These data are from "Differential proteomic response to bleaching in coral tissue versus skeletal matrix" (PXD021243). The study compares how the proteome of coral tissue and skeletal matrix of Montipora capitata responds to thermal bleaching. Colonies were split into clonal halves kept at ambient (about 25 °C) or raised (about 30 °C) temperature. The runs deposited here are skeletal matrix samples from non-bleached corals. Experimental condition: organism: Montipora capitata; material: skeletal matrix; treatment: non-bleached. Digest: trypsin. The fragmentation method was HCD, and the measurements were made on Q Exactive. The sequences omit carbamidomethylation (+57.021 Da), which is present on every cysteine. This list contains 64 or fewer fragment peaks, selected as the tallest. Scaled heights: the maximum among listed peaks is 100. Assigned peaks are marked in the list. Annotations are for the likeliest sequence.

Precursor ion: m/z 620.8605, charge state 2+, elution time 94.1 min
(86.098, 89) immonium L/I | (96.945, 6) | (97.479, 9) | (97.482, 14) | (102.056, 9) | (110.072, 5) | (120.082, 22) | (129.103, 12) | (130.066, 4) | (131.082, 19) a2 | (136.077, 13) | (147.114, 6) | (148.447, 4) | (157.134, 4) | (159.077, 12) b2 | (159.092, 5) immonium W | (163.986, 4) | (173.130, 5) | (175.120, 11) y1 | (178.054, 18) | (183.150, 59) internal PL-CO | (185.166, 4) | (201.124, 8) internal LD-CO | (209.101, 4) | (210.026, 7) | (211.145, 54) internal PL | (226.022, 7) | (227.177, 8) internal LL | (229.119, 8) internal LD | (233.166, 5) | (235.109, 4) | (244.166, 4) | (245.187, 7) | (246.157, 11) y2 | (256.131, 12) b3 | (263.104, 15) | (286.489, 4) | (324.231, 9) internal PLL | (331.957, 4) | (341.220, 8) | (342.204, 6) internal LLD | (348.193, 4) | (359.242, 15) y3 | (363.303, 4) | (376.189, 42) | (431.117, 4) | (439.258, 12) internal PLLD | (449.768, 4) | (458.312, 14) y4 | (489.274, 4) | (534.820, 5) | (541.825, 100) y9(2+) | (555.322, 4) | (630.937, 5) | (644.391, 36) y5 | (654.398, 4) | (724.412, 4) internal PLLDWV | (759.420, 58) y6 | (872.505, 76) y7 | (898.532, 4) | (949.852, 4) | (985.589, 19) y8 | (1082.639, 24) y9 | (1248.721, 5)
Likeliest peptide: SAPLLDWVLAR 99%
Modifications: none
Share of listed intensity explained: 69%
Bond coverage: 9 of 10
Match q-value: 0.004
Order not shown by the fragments: S1-A2